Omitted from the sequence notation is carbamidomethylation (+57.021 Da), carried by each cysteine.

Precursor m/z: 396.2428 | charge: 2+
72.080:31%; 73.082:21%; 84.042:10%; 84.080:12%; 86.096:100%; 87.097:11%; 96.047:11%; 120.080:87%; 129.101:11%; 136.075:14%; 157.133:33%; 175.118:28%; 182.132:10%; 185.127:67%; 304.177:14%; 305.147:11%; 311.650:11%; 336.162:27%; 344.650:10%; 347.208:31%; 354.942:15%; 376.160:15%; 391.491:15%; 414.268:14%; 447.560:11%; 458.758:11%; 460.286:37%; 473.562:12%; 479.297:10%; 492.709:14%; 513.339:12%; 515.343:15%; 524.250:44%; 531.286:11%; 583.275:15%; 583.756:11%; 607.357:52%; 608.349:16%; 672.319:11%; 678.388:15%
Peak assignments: 86.10 immonium L/I | 120.08 immonium F | 157.13 a2+ | 175.12 y1+ | 185.13 b2+ | 304.18 y5++ | 347.21 y3+ | 460.29 y4+ | 607.36 y5+ | 678.39 y6+
Best hit: LAFIATR
Estimated probability: 99%
Runners-up: n/a
Elemental formula: C37H62N10O9 | Error: +1.2 ppm | Explained intensity: 51% | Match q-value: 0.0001 | From protein: Acylaminoacyl-peptidase (yuxL, I3R363) | Position in protein: 78-84 | Measured neutral mass: 790.471 Da | Order taken from the database: A5-T6

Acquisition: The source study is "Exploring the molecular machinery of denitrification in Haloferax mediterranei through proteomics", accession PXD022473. The sample under study is from Haloferax mediterranei ATCC 33500. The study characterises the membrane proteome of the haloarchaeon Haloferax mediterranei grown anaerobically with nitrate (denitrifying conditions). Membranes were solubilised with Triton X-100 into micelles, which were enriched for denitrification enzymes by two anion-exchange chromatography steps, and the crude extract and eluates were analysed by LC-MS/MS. The digest was prepared with trypsin. Method used for fragmentation: CID.